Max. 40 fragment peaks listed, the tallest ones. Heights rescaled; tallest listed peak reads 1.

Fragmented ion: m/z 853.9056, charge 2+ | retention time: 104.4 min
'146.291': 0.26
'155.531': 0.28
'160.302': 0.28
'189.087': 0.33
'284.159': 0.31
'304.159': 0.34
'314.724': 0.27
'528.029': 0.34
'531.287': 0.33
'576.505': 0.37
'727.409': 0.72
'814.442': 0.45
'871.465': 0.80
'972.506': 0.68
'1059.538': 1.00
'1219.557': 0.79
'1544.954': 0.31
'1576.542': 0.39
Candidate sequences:
#1 TSLGEC[+57.0215]STGSPVNLER 99%
Modified residues: carbamidomethylation on C6 | Error: +1.5 ppm | Share of listed intensity explained: 70% | Backbone bonds with an ion: 9 of 15 | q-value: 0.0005 | Organism: Physcomitrium patens | Order taken from the database: T1-S2, L3-E5, P11-V12, N13-L14, E15-R16
Peaks accounted for: {"189.087": "b2", "284.159": "b3-18", "304.159": "y2", "531.287": "y4", "727.409": "y6", "814.442": "y7", "871.465": "y8", "972.506": "y9", "1059.538": "y10", "1219.557": "y11"}

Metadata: Source organism: Physcomitrium patens. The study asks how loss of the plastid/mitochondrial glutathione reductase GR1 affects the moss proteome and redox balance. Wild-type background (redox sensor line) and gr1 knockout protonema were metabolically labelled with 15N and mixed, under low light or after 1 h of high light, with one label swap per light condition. Experimental condition: material: protonema; treatment: high light; time: 1 h; mixed genotypes: wild type background (plastid roGFP2 sensor line) and gr1 knockout. The protease here was trypsin. Fragmentation: HCD; instrument: Q Exactive.